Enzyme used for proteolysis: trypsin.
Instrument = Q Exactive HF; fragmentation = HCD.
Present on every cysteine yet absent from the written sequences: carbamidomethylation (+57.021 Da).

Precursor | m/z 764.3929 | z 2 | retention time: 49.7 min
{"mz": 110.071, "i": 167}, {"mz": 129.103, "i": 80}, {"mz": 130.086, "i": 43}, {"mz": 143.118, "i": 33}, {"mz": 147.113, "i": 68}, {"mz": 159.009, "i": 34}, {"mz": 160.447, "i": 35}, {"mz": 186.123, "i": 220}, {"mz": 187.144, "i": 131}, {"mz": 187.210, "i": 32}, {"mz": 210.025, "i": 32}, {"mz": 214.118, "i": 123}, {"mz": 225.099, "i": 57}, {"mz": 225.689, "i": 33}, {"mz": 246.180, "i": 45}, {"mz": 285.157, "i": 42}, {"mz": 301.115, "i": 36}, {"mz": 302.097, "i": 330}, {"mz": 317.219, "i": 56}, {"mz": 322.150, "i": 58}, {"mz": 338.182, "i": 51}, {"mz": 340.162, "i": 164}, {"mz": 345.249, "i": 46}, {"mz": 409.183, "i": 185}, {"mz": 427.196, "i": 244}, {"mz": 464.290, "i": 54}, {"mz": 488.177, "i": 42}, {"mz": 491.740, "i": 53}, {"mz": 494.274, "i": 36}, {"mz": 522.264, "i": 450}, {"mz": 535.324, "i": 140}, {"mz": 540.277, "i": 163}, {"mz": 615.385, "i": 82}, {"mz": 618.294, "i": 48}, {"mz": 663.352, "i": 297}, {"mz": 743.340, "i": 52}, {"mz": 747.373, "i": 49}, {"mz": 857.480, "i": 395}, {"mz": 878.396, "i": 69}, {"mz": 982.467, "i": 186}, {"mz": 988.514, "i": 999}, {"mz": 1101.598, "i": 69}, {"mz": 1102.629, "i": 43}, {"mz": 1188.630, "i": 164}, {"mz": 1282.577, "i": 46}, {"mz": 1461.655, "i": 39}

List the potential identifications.
TTHSIPESCGIVVK [0.99]

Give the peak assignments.
y1 = 147.113, y2 = 246.180, y3 = 345.249, y9 = 988.514, y10 = 1101.598, y11 = 1188.630, y12++ = 663.352, b3 = 340.162, b4 = 427.196, b5 = 540.277, y1-H2O = 129.103, y1-NH3 = 130.086, b3-H2O = 322.150, b4-H2O = 409.183, b5-H2O = 522.264, int(HS) = 225.099, int(HSI) = 338.182, H immonium = 110.071